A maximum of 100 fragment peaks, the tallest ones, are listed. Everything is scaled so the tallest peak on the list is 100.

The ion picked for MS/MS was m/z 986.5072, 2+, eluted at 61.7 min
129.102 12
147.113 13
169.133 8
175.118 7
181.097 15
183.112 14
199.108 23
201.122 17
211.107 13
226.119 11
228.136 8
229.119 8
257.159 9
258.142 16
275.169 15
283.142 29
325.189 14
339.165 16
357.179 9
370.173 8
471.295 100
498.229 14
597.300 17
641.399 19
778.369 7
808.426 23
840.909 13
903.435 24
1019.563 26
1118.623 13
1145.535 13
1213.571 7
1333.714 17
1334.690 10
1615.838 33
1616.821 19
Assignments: y4+ (471.295), y15+ (1615.838), int QPG (283.142), y9+ (1019.563), y15++ (808.426), y6+ (641.399), y12+ (1333.714), a2+ (201.122), int PGQSQV (597.300), y2-NH3+ (258.142), b3-H2O+ (339.165), y2+ (275.169), int VQP (325.189), int PGQSQ (498.229), b2-H2O+ (211.107), y1+ (147.113), y10+ (1118.623), y1-H2O+ (129.102), int QP (226.119), b3+ (357.179), int PGQS (370.173), int VQ (228.136), b2+ (229.119)
Call: EVQPGQSQVSYQGLPVQK (99%)
Theoretical neutral mass: 1971.0062 Da; Mass error: -3.2 ppm; Share of listed intensity explained: 73%; Backbone bonds with an ion: 9 of 17; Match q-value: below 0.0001; Protein's organism: Rattus norvegicus; Measured neutral mass: 1971.000 Da; Order taken from the database: E1-V2, P4-Q6, S7-Q8, S10-Q12, G13-L14, P15-V16

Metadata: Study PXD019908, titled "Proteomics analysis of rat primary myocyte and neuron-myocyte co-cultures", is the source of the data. The sample comes from Rattus norvegicus. The protease used was trypsin. Run on Q Exactive.